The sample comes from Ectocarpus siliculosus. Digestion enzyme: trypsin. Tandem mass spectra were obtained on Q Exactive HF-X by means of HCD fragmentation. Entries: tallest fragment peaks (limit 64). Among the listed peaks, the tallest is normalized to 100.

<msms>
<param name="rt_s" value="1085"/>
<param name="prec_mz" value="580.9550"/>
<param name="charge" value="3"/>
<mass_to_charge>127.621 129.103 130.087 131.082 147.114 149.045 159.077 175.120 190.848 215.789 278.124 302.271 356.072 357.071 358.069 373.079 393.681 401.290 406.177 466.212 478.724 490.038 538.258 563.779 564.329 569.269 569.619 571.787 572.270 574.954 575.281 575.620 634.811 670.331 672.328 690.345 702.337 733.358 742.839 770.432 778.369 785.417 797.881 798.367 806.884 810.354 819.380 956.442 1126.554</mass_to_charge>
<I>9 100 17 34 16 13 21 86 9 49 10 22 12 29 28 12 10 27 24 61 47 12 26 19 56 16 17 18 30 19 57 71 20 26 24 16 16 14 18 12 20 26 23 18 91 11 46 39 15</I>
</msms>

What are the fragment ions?
147.114 y1 | 690.345 y5 | 819.380 y6 | 956.442 y7 | 478.724 y7^2+ | 1126.554 y9 | 563.779 y9^2+ | 634.811 y11^2+ | 670.331 y12^2+ | 778.369 y14^2+ | 806.884 y15^2+ | 538.258 y15^3+ | 672.328 b8 | 785.417 b9 | 733.358 b14^2+ | 797.881 b15^2+ | 129.103 y1-H2O | 130.087 y1-NH3 | 798.367 y15-NH3^2+ | 574.954 parent-H2O^3+ | 575.281 parent-NH3^3+ | 575.620 parent-NH3^3+ isotope

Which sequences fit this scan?
KGSEAAAGIHEEREEK
Confidence: 0.99
Close rivals: none